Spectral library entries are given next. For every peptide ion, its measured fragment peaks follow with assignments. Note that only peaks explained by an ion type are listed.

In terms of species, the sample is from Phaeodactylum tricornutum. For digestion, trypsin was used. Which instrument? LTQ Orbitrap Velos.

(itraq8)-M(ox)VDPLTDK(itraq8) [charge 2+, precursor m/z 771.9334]
305.210 0.27 "cleaved tag"
451.315 0.48 "y1"
452.245 0.42 "b1"
487.315 0.20 "b2-CH4SO"
523.319 0.08 "a2"
566.341 0.08 "y2"
602.341 1.00 "b3-CH4SO"
666.338 0.31 "b3"
877.528 0.41 "y5"
Confidence: near certain

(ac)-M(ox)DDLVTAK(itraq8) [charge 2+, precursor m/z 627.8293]
162.057 0.06 "a1"
190.053 1.00 "b1"
241.082 0.02 "b2-CH4SO"
305.079 0.03 "b2"
356.107 0.09 "b3-CH4SO"
420.105 0.17 "b3"
451.313 0.12 "y1"
522.349 0.05 "y2"
623.397 0.11 "y3"
722.469 0.02 "y4"
Confidence: near certain

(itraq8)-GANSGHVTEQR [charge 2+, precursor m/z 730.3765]
110.071 1.00 "imm. H"
175.118 0.74 "y1"
303.175 0.59 "y2"
362.226 0.59 "b1"
433.266 0.26 "b2"
533.260 0.32 "y4"
691.371 0.38 "b5"
913.444 0.31 "y8"
Confidence: near certain